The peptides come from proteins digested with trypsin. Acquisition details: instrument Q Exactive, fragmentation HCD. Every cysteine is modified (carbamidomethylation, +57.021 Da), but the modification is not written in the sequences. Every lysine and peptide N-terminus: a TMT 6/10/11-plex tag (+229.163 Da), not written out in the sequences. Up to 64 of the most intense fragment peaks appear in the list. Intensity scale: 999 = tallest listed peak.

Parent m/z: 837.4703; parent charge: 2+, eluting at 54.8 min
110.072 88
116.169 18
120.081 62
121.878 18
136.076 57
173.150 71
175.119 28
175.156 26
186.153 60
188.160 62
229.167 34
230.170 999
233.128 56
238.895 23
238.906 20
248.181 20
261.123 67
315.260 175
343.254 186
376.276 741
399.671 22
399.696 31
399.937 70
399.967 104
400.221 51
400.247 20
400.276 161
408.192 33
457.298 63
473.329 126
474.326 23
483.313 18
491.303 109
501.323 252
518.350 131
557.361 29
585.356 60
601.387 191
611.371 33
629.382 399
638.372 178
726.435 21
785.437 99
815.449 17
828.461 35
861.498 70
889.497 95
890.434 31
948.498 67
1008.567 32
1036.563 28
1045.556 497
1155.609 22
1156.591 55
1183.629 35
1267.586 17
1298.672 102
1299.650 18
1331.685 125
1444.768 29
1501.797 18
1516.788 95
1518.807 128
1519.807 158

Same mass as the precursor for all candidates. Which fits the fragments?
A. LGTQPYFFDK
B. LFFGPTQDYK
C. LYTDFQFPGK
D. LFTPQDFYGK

(A)

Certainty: high, 99%
Peak identities:
376.276 → y1
491.303 → y2
638.372 → y3
785.437 → y4
948.498 → y5
1045.556 → y6
1331.685 → y9
343.254 → b1
400.276 → b2
501.323 → b3
629.382 → b4
726.435 → b5
889.497 → b6
1036.563 → b7
1183.629 → b8
1298.672 → b9
1155.609 → y7-H2O
1156.591 → y7-NH3
483.313 → b3-H2O
611.371 → b4-H2O
315.260 → a1
473.329 → a3
601.387 → a4
861.498 → a6
1008.567 → a7
828.461 → prec-H2O(2+)
233.128 → int PY-CO
261.123 → int PY
408.192 → int PYF
120.081 → imm(F)
136.076 → imm(Y)
230.170 → intact tag